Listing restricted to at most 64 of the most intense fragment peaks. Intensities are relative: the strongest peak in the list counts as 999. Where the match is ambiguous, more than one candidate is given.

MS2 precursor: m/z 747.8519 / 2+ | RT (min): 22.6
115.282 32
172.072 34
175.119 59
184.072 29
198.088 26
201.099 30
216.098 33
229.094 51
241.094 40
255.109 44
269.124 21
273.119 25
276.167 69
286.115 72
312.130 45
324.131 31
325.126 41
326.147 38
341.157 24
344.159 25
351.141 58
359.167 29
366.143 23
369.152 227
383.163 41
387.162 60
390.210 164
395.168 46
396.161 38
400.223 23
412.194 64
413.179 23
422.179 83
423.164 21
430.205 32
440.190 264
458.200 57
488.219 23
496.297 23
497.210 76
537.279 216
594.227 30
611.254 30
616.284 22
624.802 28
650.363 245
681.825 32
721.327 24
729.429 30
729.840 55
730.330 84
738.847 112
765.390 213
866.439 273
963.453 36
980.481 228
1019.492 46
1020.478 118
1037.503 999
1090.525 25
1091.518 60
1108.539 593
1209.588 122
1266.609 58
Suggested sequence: GGGGGTAGNTDLFNTR (confident)
PTMs: none
Molecular formula: C60H95N21O24
Precursor error: +2.2 ppm
Matched intensity: 83%
Source protein: TonB-dependent receptor plug (Celly_1082, F0REV6)
Protein positions: 384-399
Labelled peaks:
172.072 b3
175.119 y1
198.088 internal NT-H2O
201.099 a4
216.098 internal NT
229.094 b4
255.109 internal GNT-H2O
273.119 internal GNT
276.167 y2
286.115 b5
344.159 internal TAGN
359.167 a6
369.152 b6-H2O
387.162 b6
390.210 y3
430.205 a7
440.190 b7-H2O
458.200 b7
497.210 b8-H2O
537.279 y4
611.254 b9-H2O
624.802 y12-H2O++
650.363 y5
681.825 y14-H2O++
738.847 parent-H2O++
765.390 y6
866.439 y7
963.453 y8-NH3
980.481 y8
1019.492 y9-H2O
1020.478 y9-NH3
1037.503 y9
1090.525 y10-H2O
1091.518 y10-NH3
1108.539 y10
1209.588 y11
1266.609 y12

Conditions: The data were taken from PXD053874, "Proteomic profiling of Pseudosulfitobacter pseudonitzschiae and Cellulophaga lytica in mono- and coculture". The study covers Cellulophaga lytica and Pseudosulfitobacter pseudonitzschiae. Sample details: material: cells from agar colonies; medium: RMAR agar (1.2% agar). The digesting enzyme was trypsin. Fragmentation by HCD; spectra measured on Orbitrap Exploris 480.